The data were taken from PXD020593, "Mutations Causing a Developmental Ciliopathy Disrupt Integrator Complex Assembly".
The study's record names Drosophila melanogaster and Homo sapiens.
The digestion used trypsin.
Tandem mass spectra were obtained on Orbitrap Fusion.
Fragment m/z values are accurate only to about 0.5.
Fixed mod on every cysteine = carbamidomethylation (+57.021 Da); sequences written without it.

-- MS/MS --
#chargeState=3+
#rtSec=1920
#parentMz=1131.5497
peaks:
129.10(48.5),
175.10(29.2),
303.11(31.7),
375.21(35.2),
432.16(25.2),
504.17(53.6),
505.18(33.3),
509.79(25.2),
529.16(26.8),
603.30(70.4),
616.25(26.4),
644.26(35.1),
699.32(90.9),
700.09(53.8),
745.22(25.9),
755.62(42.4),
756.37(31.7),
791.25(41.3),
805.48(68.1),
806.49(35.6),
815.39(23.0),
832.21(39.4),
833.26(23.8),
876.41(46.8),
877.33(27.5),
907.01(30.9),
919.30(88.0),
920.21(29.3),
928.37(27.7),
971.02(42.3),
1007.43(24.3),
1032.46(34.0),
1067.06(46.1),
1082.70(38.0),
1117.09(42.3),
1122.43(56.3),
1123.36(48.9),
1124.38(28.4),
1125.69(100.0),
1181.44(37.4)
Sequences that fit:
1) KATVEDFPLCVHLVSDEYEQLSSEALEAGR: confident
Monoisotopic mass: 3391.6242 Da
Precursor error: +0.9 ppm
Share of listed intensity explained: 54%
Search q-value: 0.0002
Organism: Drosophila melanogaster
Neutral mass: 3391.627 Da
Residues the ladder does not order: K1-E5, F7-V11, L13-V14, S15-E17, Y18-E19, A25-L26, A28-G29
Fragment matches: 1125.69 prec-H2O 3+, 699.32 b12 2+, 919.30 y9, 805.48 b14 2+, 1067.06 y19 2+, 971.02 b17 2+, 1117.09 b19 2+, 791.25 b7 or y14 2+, 832.21 y8, 1181.44 b20 2+, 644.26 b6, 1032.46 y10, 303.11 y3, 920.21 y9 iso1, 175.10 y1, 529.16 b5, 616.25 y6, 745.22 y7, 432.16 y4, 833.26 y8 iso1, 815.39 y8-NH3